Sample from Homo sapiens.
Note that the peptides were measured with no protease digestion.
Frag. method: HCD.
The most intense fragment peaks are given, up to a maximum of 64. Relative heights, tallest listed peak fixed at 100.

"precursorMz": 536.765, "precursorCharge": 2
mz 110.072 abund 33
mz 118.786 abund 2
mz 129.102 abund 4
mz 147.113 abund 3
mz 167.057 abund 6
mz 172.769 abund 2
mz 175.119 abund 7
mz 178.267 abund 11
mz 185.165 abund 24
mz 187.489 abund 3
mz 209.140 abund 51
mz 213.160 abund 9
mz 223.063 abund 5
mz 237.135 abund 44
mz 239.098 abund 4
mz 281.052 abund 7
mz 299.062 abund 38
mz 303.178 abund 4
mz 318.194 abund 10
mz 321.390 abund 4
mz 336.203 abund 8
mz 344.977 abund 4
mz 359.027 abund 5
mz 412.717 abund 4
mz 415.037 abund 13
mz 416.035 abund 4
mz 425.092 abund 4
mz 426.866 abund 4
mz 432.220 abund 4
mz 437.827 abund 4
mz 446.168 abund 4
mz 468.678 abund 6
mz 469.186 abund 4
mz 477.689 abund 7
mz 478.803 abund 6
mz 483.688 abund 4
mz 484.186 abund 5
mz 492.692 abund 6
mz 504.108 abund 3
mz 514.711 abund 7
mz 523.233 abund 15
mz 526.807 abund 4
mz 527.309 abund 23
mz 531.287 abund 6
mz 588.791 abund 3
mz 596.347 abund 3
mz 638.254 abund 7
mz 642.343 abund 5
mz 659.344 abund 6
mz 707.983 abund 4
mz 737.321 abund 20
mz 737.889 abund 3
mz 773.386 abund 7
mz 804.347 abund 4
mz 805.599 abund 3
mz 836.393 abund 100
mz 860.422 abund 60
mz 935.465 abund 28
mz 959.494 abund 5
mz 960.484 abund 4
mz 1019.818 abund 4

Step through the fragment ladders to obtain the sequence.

The precursor has m/z 536.765 and charge 2+, which gives a neutral mass of 1071.515 Da.

Series: y; read from: C-terminus; start: water plus a proton (19.018):
y1 175.119: +156.101 = R
y ion 523.233: +348.114 = a gap of unknown composition
y ion 638.254: +115.021 = D
y ion 737.321: +99.067 = V
y ion 836.393: +99.072 = V
y ion 935.465: +99.072 = V
The gap from the last y ion to the whole peptide (MH+) is 137.06, which corresponds to H

Reading from the N-terminal end, the b series starts at a proton (1.007):
b2 237.135: +236.128 = a gap that may be H + V (this step gives no order)
b3 336.203: +99.068 = V

Together the steps give HVVVD(348.114 Da)R, with each open stretch written as its mass.

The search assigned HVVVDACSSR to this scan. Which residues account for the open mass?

348.114 = ACSS (calculated 348.110)
The whole peptide comes to 1071.513 Da, against 1071.515 measured.

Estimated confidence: 99%
Assignments:
836.393: y8
209.140: a2
237.135: b2
110.072: imm(H)
935.465: y9
737.321: y7
523.233: y5
318.194: b3-18
336.203: b3
638.254: y6
175.119: y1